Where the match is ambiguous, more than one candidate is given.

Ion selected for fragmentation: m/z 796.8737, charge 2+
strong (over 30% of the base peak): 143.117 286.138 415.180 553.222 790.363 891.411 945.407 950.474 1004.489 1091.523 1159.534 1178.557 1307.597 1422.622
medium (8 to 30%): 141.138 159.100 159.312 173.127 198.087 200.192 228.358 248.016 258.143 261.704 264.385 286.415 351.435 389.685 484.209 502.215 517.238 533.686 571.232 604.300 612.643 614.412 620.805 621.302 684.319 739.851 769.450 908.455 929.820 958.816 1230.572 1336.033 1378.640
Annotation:
604.300 y5
790.363 y7 +GE
891.411 y8 +T
1004.489 y9 +L
1091.523 y10 +S
1178.557 y11 +S
1307.597 y12 +E
1422.622 y13 +D
286.138 b2 +(cam)-ID
415.180 b3 +E
502.215 b4 +S
571.232 b5-H2O
684.319 b6-H2O
143.117 a1
258.143 a2
Candidates:
#1 (cam)-IDESSLTGESDQVR (fairly confident)
Modified residues: carbamidomethylation on the N-terminus | Formula: C63H105N19O29 | Calculated mass: 1591.7326 Da | Mass error: +0.2 ppm | Taxon: Homo sapiens | Neutral mass: 1591.733 Da | Residues the ladder does not order: G8-E9, S10-R14

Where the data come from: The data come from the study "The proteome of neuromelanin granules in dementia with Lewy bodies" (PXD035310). The sample analysed here came from Homo sapiens. Digestion enzyme: trypsin. How were the spectra acquired? On Orbitrap Fusion Lumos, using HCD.